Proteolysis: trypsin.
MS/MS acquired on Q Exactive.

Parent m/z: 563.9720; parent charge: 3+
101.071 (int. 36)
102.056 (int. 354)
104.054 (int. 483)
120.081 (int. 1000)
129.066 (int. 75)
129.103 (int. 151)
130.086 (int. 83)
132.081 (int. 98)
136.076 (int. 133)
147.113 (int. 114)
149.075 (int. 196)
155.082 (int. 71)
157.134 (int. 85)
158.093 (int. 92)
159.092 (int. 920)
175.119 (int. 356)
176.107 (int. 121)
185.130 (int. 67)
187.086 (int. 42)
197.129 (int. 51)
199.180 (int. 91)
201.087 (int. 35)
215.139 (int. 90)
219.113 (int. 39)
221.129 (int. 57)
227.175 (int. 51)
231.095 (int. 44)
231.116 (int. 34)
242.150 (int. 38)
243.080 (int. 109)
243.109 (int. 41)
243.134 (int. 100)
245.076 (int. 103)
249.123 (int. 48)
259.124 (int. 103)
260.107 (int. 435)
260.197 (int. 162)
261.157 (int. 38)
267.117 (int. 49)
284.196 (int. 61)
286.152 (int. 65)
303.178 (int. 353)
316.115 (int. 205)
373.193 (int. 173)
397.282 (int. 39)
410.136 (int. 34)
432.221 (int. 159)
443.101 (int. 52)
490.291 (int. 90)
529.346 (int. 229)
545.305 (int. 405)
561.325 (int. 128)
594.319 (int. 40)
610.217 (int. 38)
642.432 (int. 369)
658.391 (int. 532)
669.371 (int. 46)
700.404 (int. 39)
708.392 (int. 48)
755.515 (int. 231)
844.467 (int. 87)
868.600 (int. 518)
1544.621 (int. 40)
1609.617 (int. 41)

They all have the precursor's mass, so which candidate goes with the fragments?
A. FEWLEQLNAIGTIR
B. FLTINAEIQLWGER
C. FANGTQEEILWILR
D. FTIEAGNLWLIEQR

Chosen: D (FTIEAGNLWLIEQR). Matched b and y ions per candidate: 1 for A, 2 for B, 2 for C and 7 for D.

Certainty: 99%
What each peak is: y1 +R 175.119, y2 +Q 303.178, y3 +E 432.221, y4 +I 545.305, y5 +L 658.391, y6 +W 844.467, b2 +FT 249.123, y1-NH3 158.093, y2-NH3 286.152, b2-H2O 231.116, a2 221.129, int AG 129.066, int TI-H2O 197.129, int LI-CO 199.180, int EA 201.087, int TI 215.139, int LI 227.175, int AGN 243.109, int IE 243.134, imm Q 101.071, imm E 102.056, imm F 120.081, imm W 159.092
Probably co-isolated: MQLLLGILAR [z=2] - b2 260.107, b3 373.193, y5 529.346, y6 642.432, y7 755.515, y8 868.600